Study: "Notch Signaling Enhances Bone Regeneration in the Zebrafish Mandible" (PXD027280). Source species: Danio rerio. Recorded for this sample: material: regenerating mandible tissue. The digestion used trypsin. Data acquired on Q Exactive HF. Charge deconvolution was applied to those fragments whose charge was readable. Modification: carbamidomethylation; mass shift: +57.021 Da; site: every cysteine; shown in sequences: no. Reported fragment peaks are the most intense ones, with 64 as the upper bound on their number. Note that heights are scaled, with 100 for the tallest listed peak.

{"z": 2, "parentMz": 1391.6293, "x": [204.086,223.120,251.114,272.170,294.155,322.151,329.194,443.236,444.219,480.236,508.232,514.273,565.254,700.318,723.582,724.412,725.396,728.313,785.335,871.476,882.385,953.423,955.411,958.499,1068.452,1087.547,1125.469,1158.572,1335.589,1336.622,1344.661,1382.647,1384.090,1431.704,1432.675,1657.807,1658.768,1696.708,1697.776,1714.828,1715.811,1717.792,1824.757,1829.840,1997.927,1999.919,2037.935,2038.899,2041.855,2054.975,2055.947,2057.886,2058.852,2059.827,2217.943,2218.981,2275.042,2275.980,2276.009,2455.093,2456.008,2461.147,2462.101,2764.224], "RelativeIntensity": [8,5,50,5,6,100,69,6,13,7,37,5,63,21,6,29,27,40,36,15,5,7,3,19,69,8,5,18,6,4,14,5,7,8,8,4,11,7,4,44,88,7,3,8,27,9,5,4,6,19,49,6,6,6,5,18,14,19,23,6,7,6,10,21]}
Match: (ac)-AHAWGYGPADGPESWAESFPIANGPR (prob. 99%)
Formula: C127H172N34O38 | Monoisotopic mass: 2781.2572 Da | Explained intensity: 67% | Cleavages seen: 21 of 25 | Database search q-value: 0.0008 | Measured neutral mass: 2781.244 Da | Order not fixed by the main ion series: A1-H2, P12-E13, P20-I21, P25-R26
Marked peaks:
a2+ 223.120
b2+ 251.114
y2+ 272.170
a3+ 294.155
b3+ 322.151
y3+ 329.194
y4+ 443.236
a4+ 480.236
b4+ 508.232
y5+ 514.273
b5+ 565.254
a6+ 700.318
y7+ 724.412
b6+ 728.313
b7+ 785.335
y8+ 871.476
b8+ 882.385
b9+ 953.423
y9+ 958.499
b10+ 1068.452
y10+ 1087.547
b11+ 1125.469
y11+ 1158.572
y12+ 1344.661
parent-H2O++ 1382.647
y13+ 1431.704
y15+ 1657.807
y16-NH3+ 1697.776
y16+ 1714.828
b17+ 1824.757
y17+ 1829.840
y19+ 1997.927
y20-NH3+ 2037.935
y20+ 2054.975
b19+ 2058.852
y22+ 2275.042
y23+ 2461.147